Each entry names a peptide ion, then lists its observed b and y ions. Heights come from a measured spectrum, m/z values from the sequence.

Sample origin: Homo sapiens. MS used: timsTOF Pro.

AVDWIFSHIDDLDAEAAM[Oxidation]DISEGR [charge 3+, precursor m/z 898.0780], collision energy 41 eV
232.140   27 "y2"
286.140   41 "b3"
361.183   24 "y3"
412.184   25 "y7^2+"
447.703   32 "y8^2+"
448.215   99 "y4"
472.219   12 "b4"
483.221   39 "y9^2+"
547.743   43 "y10^2+"
561.299   62 "y5"
583.261   6 "y11^2+"
585.303   43 "b5"
650.304   29 "b11^2+"
676.326   100 "y6"
706.846   22 "b12^2+"
732.372   21 "b6"
764.359   42 "b13^2+"
799.878   32 "b14^2+"
823.361   65 "y7"
864.399   17 "b15^2+"
894.399   48 "y8"
899.918   36 "b16^2+"
935.436   26 "b17^2+"
956.462   13 "b8"
965.436   30 "y9"
1054.465   34 "y19^2+"
1066.468   21 "b19^2+"
1069.547   34 "b9"
1094.478   12 "y10"
1111.008   37 "y20^2+"
1165.515   33 "y11"
1166.526   25 "b21^2+"
1204.047   20 "y21^2+"
1261.561   18 "y22^2+"
1280.542   11 "y12"
1299.600   16 "b11"
1393.626   6 "y13"
1412.684   12 "b12"
1598.749   22 "b14"

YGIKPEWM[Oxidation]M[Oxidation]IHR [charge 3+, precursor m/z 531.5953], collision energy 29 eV
221.092   20 "b2"
286.652   21 "y4^2+"
312.178   84 "y2"
344.687   20 "b6^2+"
360.170   55 "y5^2+"
425.262   68 "y3"
437.727   41 "b7^2+"
453.210   72 "y6^2+"
462.271   12 "b4"
511.244   58 "b8^2+"
517.731   29 "y7^2+"
559.324   14 "b5"
566.257   100 "y8^2+"
572.297   56 "y4"
584.762   23 "b9^2+"
630.305   66 "y9^2+"
686.847   20 "y10^2+"
688.366   47 "b6"
715.358   75 "y11^2+"
719.333   41 "y5"
874.446   34 "b7"
905.412   24 "y6"
1021.481   4 "b8"
1034.455   16 "y7"
1131.507   21 "y8"
1168.517   18 "b9"
1259.602   15 "y9"

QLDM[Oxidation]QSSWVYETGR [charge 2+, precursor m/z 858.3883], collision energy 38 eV
333.188   43 "y3"
357.177   86 "b3"
462.231   60 "y4"
504.212   31 "b4"
625.294   57 "y5"
724.362   45 "y6"
806.335   100 "b7"
910.442   26 "y7"
992.414   51 "b8"
997.474   68 "y8"
1084.506   56 "y9"
1212.564   57 "y10"

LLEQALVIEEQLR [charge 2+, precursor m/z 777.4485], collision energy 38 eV
227.175   25 "b2"
288.203   5 "y2"
356.218   7 "b3"
416.262   11 "y3"
484.277   19 "b4"
545.304   21 "y4"
555.314   46 "b5"
668.398   19 "b6"
674.347   42 "y5"
767.466   13 "b7"
787.431   100 "y6"
880.550   5 "b8"
886.499   60 "y7"
999.583   35 "y8"
1009.593   3 "b9"
1070.620   20 "y9"
1138.635   1 "b10"
1198.679   11 "y10"
1327.722   9 "y11"
1440.806   2 "y12"